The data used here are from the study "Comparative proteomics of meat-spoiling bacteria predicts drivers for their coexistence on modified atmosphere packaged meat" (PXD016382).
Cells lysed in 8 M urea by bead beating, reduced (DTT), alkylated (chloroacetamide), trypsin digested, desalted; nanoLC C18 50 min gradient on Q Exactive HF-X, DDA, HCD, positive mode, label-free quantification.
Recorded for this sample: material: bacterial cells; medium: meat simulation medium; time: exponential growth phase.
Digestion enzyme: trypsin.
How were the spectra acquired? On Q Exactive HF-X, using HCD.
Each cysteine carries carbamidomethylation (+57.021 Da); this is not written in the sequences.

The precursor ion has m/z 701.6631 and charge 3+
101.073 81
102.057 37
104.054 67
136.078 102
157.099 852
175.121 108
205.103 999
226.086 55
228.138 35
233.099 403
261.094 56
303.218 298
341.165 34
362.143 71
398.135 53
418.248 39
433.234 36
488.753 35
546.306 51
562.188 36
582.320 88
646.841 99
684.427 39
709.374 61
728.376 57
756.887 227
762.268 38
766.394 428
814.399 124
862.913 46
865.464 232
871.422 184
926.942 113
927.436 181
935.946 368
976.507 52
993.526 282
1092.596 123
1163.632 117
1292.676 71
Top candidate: TMENDGYEAVQVGYQDKR
Estimated confidence: very high
Elemental formula: C88H135N25O33S
Calculated monoisotopic mass: 2101.9375 Da
Mass error: +14.2 ppm
Intensity explained: 96%
Cleavages seen: 16 of 17
Protein: Large ribosomal subunit protein uL3 (rplC, A0A2R7ZTX4)
Location: 40-57
Organism: Carnobacterium divergens
Observed mass: 2101.967 Da
Order not fixed by the main ion series: T1-M2
What each peak is:
101.073 81 immonium Q
102.057 37 immonium E
104.054 67 immonium M
136.078 102 immonium Y
157.099 852 int VG
175.121 108 y1
205.103 999 a2
226.086 55 ?
228.138 35 int VQ
233.099 403 b2
261.094 56 int ME
303.218 298 y2
341.165 34 ?
362.143 71 b3
398.135 53 ?
418.248 39 y3
433.234 36 y7++
488.753 35 y8-NH3++
546.306 51 y4
562.188 36 ?
582.320 88 y10++
646.841 99 y11++
684.427 39 ?
709.374 61 y5
728.376 57 y12++
756.887 227 y13++
762.268 38 ?
766.394 428 y6
814.399 124 y14++
862.913 46 y15-NH3++
865.464 232 y7
871.422 184 y15++
926.942 113 y16-H2O++
927.436 181 y16-NH3++
935.946 368 y16++
976.507 52 y8-NH3
993.526 282 y8
1092.596 123 y9
1163.632 117 y10
1292.676 71 y11